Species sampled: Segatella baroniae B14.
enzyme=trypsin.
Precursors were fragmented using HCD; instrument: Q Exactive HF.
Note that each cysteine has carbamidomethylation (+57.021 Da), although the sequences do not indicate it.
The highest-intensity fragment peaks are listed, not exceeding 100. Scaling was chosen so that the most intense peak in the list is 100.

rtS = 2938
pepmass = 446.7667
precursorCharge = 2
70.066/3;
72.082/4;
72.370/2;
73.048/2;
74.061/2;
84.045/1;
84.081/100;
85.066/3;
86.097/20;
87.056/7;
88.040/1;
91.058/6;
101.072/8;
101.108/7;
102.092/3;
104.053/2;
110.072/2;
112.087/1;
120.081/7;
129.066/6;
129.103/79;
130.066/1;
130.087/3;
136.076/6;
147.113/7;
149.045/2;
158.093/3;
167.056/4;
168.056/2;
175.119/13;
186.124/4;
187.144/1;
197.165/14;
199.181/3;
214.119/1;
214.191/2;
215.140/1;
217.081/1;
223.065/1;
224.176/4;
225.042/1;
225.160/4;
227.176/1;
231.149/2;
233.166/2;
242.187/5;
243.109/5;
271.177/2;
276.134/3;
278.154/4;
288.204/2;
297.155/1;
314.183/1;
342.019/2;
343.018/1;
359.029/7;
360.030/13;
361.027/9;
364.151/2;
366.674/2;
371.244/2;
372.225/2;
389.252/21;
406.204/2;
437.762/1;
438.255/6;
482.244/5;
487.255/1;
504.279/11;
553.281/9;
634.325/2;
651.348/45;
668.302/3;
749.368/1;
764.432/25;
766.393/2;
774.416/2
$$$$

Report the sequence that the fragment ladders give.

The precursor ion at m/z 446.7667 carries charge 2+, so its neutral mass is 891.519 Da.

The y-ion series, read from the C-terminus, with a start of 19.018 (water plus a proton):
y1 175.119: +156.101 = R
y2 288.204: +113.085 = L/I
y ion 651.348: +363.144 = a stretch that the mass alone does not identify
y ion 764.432: +113.084 = L/I
From the final y ion to the whole peptide (MH+): 128.09 = K

b ions: N-terminus first, starting mass one proton (1.007):
b2 242.187: +241.180 = a gap that could be K + L/I
b3 389.252: +147.065 = F
b4 504.279: +115.027 = D
The gap from the last b ion to the whole peptide (MH+, less water) is 370.24, which corresponds to a stretch that the mass alone does not identify

Across the two ladders, b 504.279 to the complement of y 288.204: 101.05 = T

Match = KLFDTLR, mass (calc.) = 891.518 Da. The steps do not tell L from I, so the letters chosen there are not shown by the ladders.

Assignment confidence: 0.99
Peak identities: {"84.081": "immonium K-17", "651.348": "y5", "764.432": "y6", "389.252": "b3", "86.097": "immonium L/I", "175.119": "y1", "504.279": "b4", "101.108": "a1", "120.081": "immonium F", "438.255": "p-17^2", "242.187": "b2", "224.176": "b2-18", "225.160": "b2-17", "158.093": "y1-17", "271.177": "y2-17", "214.191": "a2", "74.061": "immonium T", "371.244": "b3-18", "364.151": "int FDT", "288.204": "y2", "634.325": "y5-17", "88.040": "immonium D", "487.255": "b4-17", "437.762": "p-18^2", "112.087": "immonium R-17"}
Probable second peptide in the scan: GANVAGFMK (2+, m/z 447.73): b2 129.066, y1 147.113, b3 243.109, y2 278.154, y4 482.244, y5 553.281, y7 766.393